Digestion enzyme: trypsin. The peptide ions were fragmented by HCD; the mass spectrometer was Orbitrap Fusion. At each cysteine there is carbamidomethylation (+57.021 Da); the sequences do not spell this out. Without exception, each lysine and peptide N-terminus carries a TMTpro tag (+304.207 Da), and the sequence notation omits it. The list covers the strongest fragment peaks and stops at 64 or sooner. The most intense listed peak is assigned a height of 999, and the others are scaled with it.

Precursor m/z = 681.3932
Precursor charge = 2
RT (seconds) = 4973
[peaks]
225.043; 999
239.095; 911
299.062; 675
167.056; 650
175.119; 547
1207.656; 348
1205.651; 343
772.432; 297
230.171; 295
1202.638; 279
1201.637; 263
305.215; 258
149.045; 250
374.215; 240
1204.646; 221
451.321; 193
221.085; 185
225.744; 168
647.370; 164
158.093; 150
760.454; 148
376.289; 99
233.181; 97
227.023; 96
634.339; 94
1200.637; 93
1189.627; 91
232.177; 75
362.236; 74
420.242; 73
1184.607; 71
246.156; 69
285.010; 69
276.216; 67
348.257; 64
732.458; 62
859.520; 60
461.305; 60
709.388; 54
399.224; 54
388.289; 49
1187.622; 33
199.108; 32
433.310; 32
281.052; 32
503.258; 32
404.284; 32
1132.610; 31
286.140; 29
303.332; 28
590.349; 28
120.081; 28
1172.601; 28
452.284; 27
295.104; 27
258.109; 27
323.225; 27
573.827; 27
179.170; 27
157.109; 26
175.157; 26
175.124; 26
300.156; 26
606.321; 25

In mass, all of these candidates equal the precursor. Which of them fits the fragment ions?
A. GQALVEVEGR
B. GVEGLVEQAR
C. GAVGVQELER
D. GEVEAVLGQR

B.

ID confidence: 99%
Peak assignments: y1-H2O = 157.109 | y1-NH3 = 158.093 | y1 = 175.119 | y2 = 246.156 | tag ion = 305.215 | b1 = 362.236 | y3 = 374.215 | a2 = 433.310 | b2 = 461.305 | y4 = 503.258 | b3 = 590.349 | b4 = 647.370 | a5 = 732.458 | b5 = 760.454 | y7 = 772.432 | b6 = 859.520